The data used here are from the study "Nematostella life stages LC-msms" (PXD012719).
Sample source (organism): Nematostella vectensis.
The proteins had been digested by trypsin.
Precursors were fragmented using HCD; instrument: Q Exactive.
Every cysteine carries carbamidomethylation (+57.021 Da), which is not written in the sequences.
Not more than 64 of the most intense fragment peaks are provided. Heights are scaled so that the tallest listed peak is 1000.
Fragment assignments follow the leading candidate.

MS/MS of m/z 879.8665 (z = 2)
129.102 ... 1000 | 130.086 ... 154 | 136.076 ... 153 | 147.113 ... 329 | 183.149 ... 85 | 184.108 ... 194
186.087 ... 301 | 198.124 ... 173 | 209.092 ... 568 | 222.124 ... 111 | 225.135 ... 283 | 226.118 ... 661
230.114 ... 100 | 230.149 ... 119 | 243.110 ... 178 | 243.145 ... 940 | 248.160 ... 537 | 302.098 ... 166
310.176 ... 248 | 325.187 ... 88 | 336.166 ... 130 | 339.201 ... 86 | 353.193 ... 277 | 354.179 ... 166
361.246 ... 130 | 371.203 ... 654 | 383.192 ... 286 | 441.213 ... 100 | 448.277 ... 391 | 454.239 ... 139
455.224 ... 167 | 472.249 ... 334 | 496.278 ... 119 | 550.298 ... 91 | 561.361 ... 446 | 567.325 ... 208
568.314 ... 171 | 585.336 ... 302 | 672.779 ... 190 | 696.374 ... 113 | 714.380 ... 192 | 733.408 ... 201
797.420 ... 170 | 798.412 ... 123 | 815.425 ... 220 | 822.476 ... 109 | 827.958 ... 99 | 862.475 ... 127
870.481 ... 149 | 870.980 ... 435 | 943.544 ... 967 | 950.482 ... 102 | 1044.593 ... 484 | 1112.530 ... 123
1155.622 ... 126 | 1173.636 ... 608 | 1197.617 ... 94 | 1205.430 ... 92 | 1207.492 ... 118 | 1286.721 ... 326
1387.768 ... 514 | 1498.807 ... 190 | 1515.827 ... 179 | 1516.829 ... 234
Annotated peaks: 147.113 y1, 310.176 y2, 441.213 y3, 1207.492 y9, 672.779 y10²⁺, 302.098 b3, 1205.430 b10, 129.102 y1-H2O, 130.086 y1-NH3, 136.076 immonium Y
Call: DEGLHCDFACLMYK, probability 0.90
Mods: only the fixed ones
Molecular formula: C75H111N19O24S3
Mass error: -1.5 ppm
Explained intensity: 15%
Backbone bonds with an ion: 7 of 13
Neutral mass: 1757.718 Da
Residues whose order the peaks leave open: D1-G3, C6-C10